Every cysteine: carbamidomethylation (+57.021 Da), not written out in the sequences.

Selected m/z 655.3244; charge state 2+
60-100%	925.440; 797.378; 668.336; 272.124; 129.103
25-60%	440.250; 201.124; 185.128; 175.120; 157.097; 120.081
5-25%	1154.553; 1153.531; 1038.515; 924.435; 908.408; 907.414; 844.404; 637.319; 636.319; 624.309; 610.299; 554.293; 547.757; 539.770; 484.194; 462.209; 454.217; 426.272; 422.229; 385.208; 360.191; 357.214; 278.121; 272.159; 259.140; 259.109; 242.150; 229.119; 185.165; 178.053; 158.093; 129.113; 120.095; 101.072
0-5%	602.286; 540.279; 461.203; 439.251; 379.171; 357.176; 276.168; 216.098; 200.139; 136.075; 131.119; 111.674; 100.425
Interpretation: GVDLQENNPASR[Label:13C(6)15N(4)]
Probability correct: 99%
Molecular formula: C46[13C]6H86N14[15N]4O21 | Calculated monoisotopic mass: 1308.6298 Da | Error: +3.4 ppm | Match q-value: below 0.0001 | Observed mass: 1308.634 Da | Residues the ladder does not order: G1-V2, P9-A10
Peak identities: 185.128 -> y1; 272.159 -> y2; 440.250 -> y4; 554.293 -> y5; 668.336 -> y6; 797.378 -> y7; 925.440 -> y8; 1038.515 -> y9; 157.097 -> b2; 272.124 -> b3; 385.208 -> b4; 908.408 -> y8-NH3; 454.217 -> y8-H2O^2; 129.103 -> a2; 357.214 -> a4; 201.124 -> internal-DL-CO; 229.119 -> internal-DL; 242.150 -> internal-LQ; 357.176 -> internal-DLQ; 101.072 -> Q immonium

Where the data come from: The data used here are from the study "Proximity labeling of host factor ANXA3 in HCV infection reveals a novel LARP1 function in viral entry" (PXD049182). Experimental condition: organism: Homo sapiens; hepatitis C virus; strain: Huh7.5; material: cell lysate streptavidin pull-down; extract: biotinylated proteins, streptavidin enrichment, in-gel trypsin digest. The enzyme used for digestion was trypsin. Run on Q Exactive, fragmented with HCD.